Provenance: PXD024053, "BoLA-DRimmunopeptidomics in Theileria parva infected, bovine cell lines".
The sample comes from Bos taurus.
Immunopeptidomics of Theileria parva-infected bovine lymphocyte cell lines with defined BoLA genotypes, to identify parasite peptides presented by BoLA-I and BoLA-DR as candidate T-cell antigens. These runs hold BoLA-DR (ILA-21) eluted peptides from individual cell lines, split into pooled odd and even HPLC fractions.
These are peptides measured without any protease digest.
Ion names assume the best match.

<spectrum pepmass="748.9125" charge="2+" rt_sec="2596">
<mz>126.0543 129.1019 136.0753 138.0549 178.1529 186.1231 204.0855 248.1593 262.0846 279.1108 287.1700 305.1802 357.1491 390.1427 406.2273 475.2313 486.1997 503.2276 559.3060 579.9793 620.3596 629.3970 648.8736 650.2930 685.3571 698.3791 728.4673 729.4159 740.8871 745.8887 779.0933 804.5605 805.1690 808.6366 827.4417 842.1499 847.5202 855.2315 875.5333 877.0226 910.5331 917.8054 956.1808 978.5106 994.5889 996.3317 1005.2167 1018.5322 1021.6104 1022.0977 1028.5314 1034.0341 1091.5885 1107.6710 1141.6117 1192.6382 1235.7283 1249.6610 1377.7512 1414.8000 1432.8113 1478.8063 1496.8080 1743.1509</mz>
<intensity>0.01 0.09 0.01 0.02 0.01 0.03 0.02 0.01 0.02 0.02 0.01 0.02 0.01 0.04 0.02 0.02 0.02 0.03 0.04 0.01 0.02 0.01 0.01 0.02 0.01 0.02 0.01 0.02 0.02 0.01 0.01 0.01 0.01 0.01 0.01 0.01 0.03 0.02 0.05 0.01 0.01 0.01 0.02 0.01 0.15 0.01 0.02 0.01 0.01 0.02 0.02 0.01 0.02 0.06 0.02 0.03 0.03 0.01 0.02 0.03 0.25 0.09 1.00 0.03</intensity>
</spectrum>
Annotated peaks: [(248.1593, "y2 +KT"), (305.1802, "y3 +G"), (406.2273, "y4 +T"), (620.3596, "y6 +TL"), (847.5202, "y8 +VK"), (994.5889, "y9 +F"), (1107.6710, "y10 +I"), (1235.7283, "y11 +Q"), (262.0846, "b3 +GGM[+15.9949]"), (390.1427, "b4 +Q"), (503.2276, "b5 +I"), (650.2930, "b6 +F"), (978.5106, "b9 +VKT"), (1091.5885, "b10 +L"), (1192.6382, "b11 +T"), (1249.6610, "b12 +G"), (1377.7512, "b13 +K"), (287.1700, "y3-H2O"), (486.1997, "b5-NH3"), (475.2313, "a5"), (1496.8080, "precursor")]
Candidates:
- GGM[+15.9949]QIFVKTLTGKT | very strong
Modified residues: oxidation on M3
Molecular formula: C66H113N17O20S
Calculated monoisotopic mass: 1495.8069 Da
Mass error: +2.4 ppm
Matched intensity: 60%
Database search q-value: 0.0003
Stretches of unproven order: G1-M3, V7-K8